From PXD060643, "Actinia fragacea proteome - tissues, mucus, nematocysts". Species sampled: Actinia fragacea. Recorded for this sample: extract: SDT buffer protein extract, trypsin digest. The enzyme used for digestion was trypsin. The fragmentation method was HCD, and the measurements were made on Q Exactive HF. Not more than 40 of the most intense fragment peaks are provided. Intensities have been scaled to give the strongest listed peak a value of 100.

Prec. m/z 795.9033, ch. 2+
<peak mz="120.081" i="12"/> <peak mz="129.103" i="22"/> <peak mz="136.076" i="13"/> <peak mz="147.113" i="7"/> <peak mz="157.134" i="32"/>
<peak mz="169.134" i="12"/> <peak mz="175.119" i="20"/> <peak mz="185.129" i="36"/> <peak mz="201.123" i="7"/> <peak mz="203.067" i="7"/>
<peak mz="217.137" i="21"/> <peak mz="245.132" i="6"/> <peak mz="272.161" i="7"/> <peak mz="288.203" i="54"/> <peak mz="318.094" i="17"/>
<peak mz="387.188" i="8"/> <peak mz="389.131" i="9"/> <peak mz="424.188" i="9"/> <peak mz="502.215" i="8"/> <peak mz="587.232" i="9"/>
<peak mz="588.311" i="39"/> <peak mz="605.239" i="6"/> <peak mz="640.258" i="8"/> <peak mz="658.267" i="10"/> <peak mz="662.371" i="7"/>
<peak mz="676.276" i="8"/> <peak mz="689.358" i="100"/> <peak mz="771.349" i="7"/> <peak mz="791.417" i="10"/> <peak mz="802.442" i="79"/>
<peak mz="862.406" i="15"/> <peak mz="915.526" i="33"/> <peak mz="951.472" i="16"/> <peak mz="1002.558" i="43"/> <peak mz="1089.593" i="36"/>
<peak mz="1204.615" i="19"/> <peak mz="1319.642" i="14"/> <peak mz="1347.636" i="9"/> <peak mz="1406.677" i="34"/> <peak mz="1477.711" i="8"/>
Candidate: LASDDSSLITGQDIR (high, 99%)
Modifications: none; Molecular formula: C65H111N19O27; Precursor mass error: +1.5 ppm; Peptide ends: one end was not made by the enzyme; Order not shown by the fragments: G11-D13
Assigned peaks:
| m/z | ion |
|---|---|
| 175.119 | y1 |
| 288.203 | y2 |
| 588.311 | y5 |
| 689.358 | y6 |
| 802.442 | y7 |
| 915.526 | y8 |
| 1002.558 | y9 |
| 1089.593 | y10 |
| 1204.615 | y11 |
| 1319.642 | y12 |
| 1406.677 | y13 |
| 1477.711 | y14 |
| 185.129 | b2 |
| 272.161 | b3 |
| 387.188 | b4 |
| 502.215 | b5 |
| 676.276 | b7 |
| 658.267 | b7-18 |
| 771.349 | b8-18 |
| 157.134 | a2 |
| 201.123 | int. SL |
| 203.067 | int. SD |
| 318.094 | int. SDD |
| 389.131 | int. ASDD |